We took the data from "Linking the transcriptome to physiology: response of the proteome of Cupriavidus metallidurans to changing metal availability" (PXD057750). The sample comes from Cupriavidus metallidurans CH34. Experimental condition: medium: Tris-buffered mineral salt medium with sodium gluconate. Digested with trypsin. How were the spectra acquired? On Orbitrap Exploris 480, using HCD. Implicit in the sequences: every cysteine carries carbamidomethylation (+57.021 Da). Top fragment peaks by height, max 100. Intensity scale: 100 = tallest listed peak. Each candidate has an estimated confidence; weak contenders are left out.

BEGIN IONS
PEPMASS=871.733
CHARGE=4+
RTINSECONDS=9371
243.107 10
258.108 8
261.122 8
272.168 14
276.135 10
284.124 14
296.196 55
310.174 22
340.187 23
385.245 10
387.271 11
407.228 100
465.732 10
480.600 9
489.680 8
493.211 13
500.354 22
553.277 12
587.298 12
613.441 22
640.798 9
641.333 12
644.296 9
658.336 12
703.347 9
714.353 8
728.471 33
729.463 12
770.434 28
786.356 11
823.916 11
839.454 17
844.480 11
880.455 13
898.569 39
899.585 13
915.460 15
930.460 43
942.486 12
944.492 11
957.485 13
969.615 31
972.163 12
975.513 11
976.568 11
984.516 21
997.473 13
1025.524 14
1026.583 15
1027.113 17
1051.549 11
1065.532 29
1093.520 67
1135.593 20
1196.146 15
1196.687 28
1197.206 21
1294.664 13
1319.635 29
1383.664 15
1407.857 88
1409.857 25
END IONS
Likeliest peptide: ANFRPAICYPELTGASSLKPELVAGLDILIVR (90%)
Elemental formula: C158H259N41O45S
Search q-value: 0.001
Protein match: 3-isopropylmalate dehydrogenase (leuB, Q1LKH7)
Location: 97-128
Taxon: Cupriavidus metallidurans
Neutral mass: 3482.903 Da
Fragment annotation:
m/z 340.187: internal PEL
m/z 387.271: y3
m/z 465.732: b8^2
m/z 500.354: y4
m/z 613.441: y5
m/z 728.471: y6
m/z 770.434: b7
m/z 898.569: y8
m/z 930.460: b8
m/z 969.615: y9
m/z 1065.532: a9
m/z 1093.520: b9
m/z 1319.635: b11
m/z 1407.857: y13